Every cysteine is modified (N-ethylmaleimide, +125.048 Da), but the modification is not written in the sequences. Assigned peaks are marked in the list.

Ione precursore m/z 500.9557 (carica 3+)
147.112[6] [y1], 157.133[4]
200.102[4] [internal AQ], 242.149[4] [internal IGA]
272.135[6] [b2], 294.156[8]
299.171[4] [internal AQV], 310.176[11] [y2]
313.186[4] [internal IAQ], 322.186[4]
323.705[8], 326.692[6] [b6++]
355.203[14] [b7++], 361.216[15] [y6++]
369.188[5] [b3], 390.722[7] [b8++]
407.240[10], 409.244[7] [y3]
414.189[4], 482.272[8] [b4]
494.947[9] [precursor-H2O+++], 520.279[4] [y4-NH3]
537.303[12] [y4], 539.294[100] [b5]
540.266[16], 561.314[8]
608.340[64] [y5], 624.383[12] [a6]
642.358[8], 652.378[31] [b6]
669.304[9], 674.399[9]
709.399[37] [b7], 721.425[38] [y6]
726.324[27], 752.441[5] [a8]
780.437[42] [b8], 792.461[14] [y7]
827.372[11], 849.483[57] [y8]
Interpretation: RDPLGIGAIAQVYK, confident
Mods: none
Chemical formula: C68H113N19O19
Precursor error: -0.5 ppm
Matched intensity: 81%
Backbone bonds with an ion: 12 of 13
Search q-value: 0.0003
Order not fixed by the main ion series: R1-D2
Probably co-isolated: GVHIPGITGESMFR (3+, m/z 500.93): b3 294.16, y2 322.19, b4 407.24, b6 561.31, y5 669.30, b7 674.40, y6 726.32, y7 827.37

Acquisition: Species in the dataset: Yarrowia lipolytica and Rhodotorula toruloides. Sample conditions: strain: IFO0880; material: cells; method: label-free data-dependent acquisition, Orbitrap Fusion Lumos. Peptides were produced with trypsin as the protease. The technique used to fragment the peptides was HCD.